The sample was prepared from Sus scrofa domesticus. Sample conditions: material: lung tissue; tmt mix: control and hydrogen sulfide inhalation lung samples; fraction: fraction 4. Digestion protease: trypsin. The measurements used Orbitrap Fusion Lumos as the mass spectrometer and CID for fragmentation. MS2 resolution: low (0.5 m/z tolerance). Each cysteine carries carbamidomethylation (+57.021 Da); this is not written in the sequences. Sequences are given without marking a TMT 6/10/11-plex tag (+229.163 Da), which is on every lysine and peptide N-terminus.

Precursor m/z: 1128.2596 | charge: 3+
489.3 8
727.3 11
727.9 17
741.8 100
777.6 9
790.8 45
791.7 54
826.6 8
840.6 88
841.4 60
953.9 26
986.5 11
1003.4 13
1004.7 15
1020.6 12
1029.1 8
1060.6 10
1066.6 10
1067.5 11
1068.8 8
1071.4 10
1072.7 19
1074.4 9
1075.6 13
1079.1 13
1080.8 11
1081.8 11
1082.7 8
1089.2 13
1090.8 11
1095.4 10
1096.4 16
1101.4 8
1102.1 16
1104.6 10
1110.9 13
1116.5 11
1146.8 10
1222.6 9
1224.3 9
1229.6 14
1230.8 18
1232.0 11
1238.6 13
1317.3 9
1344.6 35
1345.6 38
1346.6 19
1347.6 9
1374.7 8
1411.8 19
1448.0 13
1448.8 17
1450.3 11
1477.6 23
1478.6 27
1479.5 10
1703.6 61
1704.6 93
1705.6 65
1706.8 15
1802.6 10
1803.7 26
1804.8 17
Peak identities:
489.3  y3
741.8  b13++
790.8  b14++
840.6  b15++
953.9  b17++
1003.4  b9
1004.7  y28+++
1116.5  b10
1222.6  y10
1229.6  b11
1344.6  b12
1448.0  b27++
1477.6  y13
1703.6  y15
1802.6  y16
Top candidate: AALAGGTTMIIDHVVPEPGTSLLSAFDQWR
Certainty: 90%
Alternatives: none
PTMs: only the fixed ones
Molecular formula: C149[13C]4H241N38[15N]O45S
Neutral mass: 3381.757 Da
Order not shown by the fragments: A1-A2, L3-M9, P16-E17, P18-T20, S21-D27, Q28-R30